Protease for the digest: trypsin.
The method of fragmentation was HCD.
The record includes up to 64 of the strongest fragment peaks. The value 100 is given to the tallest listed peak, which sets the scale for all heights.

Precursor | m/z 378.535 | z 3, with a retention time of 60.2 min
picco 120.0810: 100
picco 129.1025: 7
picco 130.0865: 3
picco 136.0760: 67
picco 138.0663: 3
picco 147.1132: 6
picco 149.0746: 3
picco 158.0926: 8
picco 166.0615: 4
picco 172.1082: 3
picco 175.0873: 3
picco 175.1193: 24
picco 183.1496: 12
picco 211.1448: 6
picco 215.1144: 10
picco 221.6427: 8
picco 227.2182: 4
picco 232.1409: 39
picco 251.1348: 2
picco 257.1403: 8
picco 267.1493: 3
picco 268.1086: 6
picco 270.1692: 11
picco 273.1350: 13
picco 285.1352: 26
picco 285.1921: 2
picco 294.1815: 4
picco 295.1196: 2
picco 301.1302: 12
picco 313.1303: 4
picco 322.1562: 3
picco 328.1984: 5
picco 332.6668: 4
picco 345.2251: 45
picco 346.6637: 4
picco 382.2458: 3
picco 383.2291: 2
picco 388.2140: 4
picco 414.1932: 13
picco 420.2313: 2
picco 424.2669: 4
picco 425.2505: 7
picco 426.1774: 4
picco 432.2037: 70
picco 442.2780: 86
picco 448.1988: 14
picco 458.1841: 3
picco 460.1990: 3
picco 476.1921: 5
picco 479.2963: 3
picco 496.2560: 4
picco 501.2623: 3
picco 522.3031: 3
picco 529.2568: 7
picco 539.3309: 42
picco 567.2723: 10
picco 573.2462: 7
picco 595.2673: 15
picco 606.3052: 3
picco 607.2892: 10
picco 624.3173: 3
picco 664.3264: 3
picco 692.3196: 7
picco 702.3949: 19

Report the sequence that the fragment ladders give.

Precursor at m/z 378.535 and 3+, hence neutral mass 1132.583 Da.

From a start of water plus a proton (19.018), the y ions read from the C-terminal end:
y1 175.1193: +156.1015 = R
y2 232.1409: +57.0216 = G
y3 345.2251: +113.0842 = L/I
y4 442.2780: +97.0529 = P
y5 539.3309: +97.0529 = P
y6 702.3949: +163.0640 = Y
Last y ion to MH+: 431.20 = residues left unassigned

Series: b; read from: N-terminus; start: a proton (1.007):
b ion 432.2037: +431.1964 = residues left unassigned
b ion 595.2673: +163.0636 = Y
b ion 692.3196: +97.0523 = P

That gives [gap 431.1964]YPPLGR; these steps do not settle the rest. Leu and Ile weigh the same, so both are written L.

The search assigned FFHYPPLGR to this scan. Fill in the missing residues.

431.1964: FFH, 431.196 by calculation
Calculated mass 1132.582 Da; observed 1132.583 Da.

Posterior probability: 99%
Fragment assignments:
| m/z | ion |
|---|---|
| 120.0810 | F immonium |
| 442.2780 | y4 |
| 432.2037 | b3 |
| 136.0760 | Y immonium |
| 345.2251 | y3 |
| 539.3309 | y5 |
| 232.1409 | y2 |
| 285.1352 | int(FH) |
| 175.1193 | y1 |
| 702.3949 | y6 |
| 595.2673 | b4 |
| 448.1988 | int(FHY) |
| 414.1932 | b3-H2O |
| 273.1350 | int(HY-CO) |
| 183.1496 | int(PL-CO) |
| 301.1302 | int(HY) |
| 270.1692 | y5 2+ |
| 567.2723 | a4 |
| 215.1144 | y2-NH3 |
| 257.1403 | int(FH-CO) |
| 221.6427 | y4 2+ |
| 158.0926 | y1-NH3 |
| 425.2505 | y4-NH3 |
| 692.3196 | b5 |
| 211.1448 | int(PL) |
| 328.1984 | y3-NH3 |
| 424.2669 | y4-H2O |
| 346.6637 | b5 2+ |
| 664.3264 | a5 |
| 267.1493 | a2 |
| 522.3031 | y5-NH3 |
| 420.2313 | y7 2+ |